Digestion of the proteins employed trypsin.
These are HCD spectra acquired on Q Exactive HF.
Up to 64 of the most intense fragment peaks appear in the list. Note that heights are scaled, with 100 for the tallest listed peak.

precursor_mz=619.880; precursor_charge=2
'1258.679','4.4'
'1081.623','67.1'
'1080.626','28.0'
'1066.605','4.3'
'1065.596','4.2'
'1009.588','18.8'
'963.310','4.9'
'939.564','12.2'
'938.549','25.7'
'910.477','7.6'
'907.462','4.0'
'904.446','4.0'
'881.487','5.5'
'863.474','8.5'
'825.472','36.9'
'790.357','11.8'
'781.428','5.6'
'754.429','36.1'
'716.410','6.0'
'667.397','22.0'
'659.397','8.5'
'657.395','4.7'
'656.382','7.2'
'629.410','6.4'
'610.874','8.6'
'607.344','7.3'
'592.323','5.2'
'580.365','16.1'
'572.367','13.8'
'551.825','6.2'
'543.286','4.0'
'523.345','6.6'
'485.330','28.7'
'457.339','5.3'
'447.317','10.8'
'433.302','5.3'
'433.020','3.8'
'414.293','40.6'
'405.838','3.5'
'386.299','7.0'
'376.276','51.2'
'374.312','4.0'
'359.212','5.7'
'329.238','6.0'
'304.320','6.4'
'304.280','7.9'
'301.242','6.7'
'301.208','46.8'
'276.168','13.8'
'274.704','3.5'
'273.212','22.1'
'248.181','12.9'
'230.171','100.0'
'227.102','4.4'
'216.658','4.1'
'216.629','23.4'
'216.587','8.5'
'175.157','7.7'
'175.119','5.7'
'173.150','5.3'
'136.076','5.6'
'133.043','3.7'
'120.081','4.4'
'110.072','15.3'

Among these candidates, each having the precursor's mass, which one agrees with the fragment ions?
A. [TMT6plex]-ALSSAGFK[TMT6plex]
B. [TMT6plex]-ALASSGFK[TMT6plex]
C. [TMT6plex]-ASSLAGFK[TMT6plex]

Final answer: B, [TMT6plex]-ALASSGFK[TMT6plex].

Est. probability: 99%
Marked peaks:
| m/z | ion |
|---|---|
| 120.08 | immonium F |
| 230.17 | intact tag |
| 273.21 | a1 |
| 301.21 | b1 |
| 376.28 | y1 |
| 386.30 | a2 |
| 414.29 | b2 |
| 457.34 | a3 |
| 485.33 | b3 |
| 523.35 | y2 |
| 572.37 | b4 |
| 580.37 | y3 |
| 610.87 | precursor-H2O(2+) |
| 659.40 | b5 |
| 667.40 | y4 |
| 716.41 | b6 |
| 754.43 | y5 |
| 825.47 | y6 |
| 863.47 | b7 |
| 938.55 | y7 |